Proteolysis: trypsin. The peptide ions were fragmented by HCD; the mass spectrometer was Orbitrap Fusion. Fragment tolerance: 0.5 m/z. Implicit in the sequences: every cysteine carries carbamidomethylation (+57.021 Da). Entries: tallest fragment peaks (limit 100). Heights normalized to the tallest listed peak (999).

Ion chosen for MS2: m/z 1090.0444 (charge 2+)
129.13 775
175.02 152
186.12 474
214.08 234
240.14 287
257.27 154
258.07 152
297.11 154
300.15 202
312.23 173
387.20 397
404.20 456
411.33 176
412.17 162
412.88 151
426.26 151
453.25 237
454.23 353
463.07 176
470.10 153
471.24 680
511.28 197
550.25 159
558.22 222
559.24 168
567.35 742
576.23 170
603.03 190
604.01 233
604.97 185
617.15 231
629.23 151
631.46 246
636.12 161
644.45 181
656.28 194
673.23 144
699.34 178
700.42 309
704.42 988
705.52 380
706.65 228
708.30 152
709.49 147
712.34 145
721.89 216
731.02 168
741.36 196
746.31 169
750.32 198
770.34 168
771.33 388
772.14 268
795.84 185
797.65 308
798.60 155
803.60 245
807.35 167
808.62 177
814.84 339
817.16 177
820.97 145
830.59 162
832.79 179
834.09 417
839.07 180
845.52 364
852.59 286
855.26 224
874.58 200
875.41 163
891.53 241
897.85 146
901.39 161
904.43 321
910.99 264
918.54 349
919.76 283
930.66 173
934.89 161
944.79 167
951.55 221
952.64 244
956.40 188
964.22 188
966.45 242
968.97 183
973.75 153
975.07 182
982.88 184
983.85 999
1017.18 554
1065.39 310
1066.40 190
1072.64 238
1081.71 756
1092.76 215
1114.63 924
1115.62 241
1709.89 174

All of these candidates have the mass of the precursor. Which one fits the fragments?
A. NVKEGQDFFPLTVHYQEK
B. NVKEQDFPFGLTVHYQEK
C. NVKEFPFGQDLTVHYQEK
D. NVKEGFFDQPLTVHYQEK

Option A. Matched fragment ions of the b and y series: 20 for A, 13 for B, 13 for C and 16 for D.

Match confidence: near certain
Peak annotations:
129.13  y1-H2O+
186.12  a2+
214.08  b2+
387.20  y3-NH3+
404.20  y3+
453.25  b4-H2O+
454.23  b4-NH3+
471.24  b4+
511.28  b5-NH3+
550.25  y4-NH3+
567.35  y4+
631.46  y10++
656.28  b6+
704.42  y5+
705.52  y5+ iso1
771.33  b7+
803.60  y6+
901.39  b8-NH3+
904.43  y7+
918.54  b8+
983.85  y16++
1017.18  b17++ or y8+
1065.39  b9+
1066.40  b9+ iso1
1114.63  y9+
1115.62  y9+ iso1